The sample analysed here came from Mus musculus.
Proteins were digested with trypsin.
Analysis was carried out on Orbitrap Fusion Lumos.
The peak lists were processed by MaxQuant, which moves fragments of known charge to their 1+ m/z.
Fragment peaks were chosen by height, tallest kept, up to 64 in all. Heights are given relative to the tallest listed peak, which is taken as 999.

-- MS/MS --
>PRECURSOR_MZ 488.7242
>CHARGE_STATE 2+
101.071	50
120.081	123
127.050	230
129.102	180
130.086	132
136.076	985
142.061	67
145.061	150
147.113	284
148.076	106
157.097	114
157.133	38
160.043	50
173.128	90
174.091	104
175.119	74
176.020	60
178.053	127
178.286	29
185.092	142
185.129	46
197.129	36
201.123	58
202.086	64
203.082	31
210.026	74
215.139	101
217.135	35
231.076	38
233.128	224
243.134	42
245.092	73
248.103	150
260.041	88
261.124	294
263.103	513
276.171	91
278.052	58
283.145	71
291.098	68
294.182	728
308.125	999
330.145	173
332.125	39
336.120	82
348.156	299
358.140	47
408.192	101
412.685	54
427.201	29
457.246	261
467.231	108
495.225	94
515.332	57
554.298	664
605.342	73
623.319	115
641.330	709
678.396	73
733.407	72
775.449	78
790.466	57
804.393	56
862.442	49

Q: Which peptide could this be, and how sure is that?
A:
1) (+57.02)-DYSPYFK - good, 85%
2) D(+57.02)YSPYFK - speculative, 5%

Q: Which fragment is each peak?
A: 120.081 is immonium F; 129.102 is y1-H2O; 130.086 is y1-NH3; 136.076 is immonium Y; 145.061 is a1; 147.113 is y1; 157.097 is int. SP-CO; 185.092 is int. SP; 233.128 is int. PY-CO; 261.124 is int. PY; 276.171 is y2-H2O; 294.182 is y2; 308.125 is a2; 330.145 is int. YSP-H2O; 336.120 is b2; 348.156 is int. YSP; 408.192 is int. PYF; 457.246 is y3; 495.225 is int. SPYF; 554.298 is y4; 623.319 is y5-H2O; 641.330 is y5; 804.393 is y6